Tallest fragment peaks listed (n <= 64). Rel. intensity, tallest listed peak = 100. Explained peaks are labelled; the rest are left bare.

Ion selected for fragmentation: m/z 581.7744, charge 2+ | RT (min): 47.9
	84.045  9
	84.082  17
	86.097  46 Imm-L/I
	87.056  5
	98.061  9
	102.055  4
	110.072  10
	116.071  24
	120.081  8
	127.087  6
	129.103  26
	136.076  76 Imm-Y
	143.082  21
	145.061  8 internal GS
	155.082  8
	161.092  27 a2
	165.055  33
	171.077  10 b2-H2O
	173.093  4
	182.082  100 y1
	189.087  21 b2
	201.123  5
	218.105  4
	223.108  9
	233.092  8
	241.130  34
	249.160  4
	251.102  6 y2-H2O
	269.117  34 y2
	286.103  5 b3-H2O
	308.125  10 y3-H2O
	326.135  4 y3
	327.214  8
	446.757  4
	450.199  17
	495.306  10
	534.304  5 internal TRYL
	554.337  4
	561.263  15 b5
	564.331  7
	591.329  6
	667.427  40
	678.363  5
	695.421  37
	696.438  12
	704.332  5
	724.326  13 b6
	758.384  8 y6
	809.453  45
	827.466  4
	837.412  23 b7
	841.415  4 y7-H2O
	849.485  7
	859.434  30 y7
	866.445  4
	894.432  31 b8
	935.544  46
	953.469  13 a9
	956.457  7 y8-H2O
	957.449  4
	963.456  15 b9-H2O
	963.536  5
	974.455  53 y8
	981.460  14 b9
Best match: STDTRYLGSY
Conf.: 0.99
Alternatives: -
PTMs: none | Theoretical neutral mass: 1161.5302 Da | Matched intensity: 53% | Backbone bonds with an ion: 8 of 9 | Protein: Immunoglobulin superfamily member 8 (IGSF8, Q969P0) | Observed mass: 1161.534 Da | Stretches of unproven order: S1-T2

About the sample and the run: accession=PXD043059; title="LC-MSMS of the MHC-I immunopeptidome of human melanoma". Sample from Homo sapiens. Recorded for this sample: extract: MHC class I immunoprecipitated peptides. These peptides were analyzed without prior protease digestion. The measurements were made on orbitrap.